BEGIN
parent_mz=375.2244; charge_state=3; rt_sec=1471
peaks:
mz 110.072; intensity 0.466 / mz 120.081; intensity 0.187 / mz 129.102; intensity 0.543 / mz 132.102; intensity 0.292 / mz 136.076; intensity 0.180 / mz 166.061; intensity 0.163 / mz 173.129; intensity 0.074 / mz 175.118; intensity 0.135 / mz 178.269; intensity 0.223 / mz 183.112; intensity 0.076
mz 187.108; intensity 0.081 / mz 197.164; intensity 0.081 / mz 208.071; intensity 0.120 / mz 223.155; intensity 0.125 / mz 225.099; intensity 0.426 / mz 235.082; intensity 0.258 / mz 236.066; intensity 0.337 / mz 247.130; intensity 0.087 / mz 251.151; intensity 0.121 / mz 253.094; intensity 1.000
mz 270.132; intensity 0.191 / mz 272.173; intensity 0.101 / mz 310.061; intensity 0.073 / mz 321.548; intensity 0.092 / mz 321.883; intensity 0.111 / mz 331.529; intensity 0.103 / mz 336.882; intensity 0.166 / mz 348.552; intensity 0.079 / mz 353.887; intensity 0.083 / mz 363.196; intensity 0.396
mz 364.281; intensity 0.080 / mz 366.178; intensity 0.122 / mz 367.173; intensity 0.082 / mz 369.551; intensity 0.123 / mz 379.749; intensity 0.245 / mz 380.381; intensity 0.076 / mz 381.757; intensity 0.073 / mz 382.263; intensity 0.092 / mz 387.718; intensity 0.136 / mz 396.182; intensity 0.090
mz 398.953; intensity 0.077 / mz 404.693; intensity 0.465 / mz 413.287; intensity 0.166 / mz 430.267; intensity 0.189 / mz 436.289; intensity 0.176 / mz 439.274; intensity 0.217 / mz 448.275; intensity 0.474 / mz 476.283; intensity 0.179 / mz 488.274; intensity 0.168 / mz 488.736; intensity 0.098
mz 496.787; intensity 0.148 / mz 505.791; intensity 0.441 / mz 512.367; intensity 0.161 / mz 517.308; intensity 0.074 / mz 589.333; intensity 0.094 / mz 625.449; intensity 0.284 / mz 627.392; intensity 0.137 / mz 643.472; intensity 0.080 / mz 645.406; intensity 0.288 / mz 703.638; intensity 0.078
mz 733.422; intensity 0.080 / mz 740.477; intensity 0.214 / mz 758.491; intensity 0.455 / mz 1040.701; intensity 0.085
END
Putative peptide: DHLKRVKDL
Certainty: 0.95
Not ruled out: none
Elemental formula: C49H86N16O14; Theoretical neutral mass: 1122.6509 Da; Bonds covered: 5 of 8; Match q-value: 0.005; Protein match: Zinc finger protein RFP (TRIM27, P14373); Species: Homo sapiens; Order not shown by the fragments: K4-K7
Peak labels: 110.072 (H immonium) | 132.102 (y1) | 225.099 (a2) | 235.082 (b2-H2O) | 247.130 (y2) | 253.094 (b2) | 336.882 (y8^3) | 366.178 (b3) | 369.551 (p-NH3^3) | 379.749 (y6^2) | 430.267 (b7-H2O^2) | 436.289 (y7^2) | 439.274 (b7^2) | 488.274 (b8-NH3^2) | 496.787 (b8^2) | 512.367 (KRVK internal) | 740.477 (y6-H2O) | 758.491 (y6)

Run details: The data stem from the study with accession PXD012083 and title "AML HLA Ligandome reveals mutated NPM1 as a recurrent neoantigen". Biological source: Homo sapiens. The study profiles HLA class I and class II (HLA-DR) ligandomes of primary acute myeloid leukemia tumor samples and two AML cell lines to look for endogenous neoantigens from recurrent shared mutations such as NPM1. Thirteen patient PBMC samples were each measured three times with complementary acquisition methods on an Orbitrap Elite, and the cell lines were measured on a Fusion Lumos. Digestion: none; peptides measured without protease treatment. Fragmentation: HCD.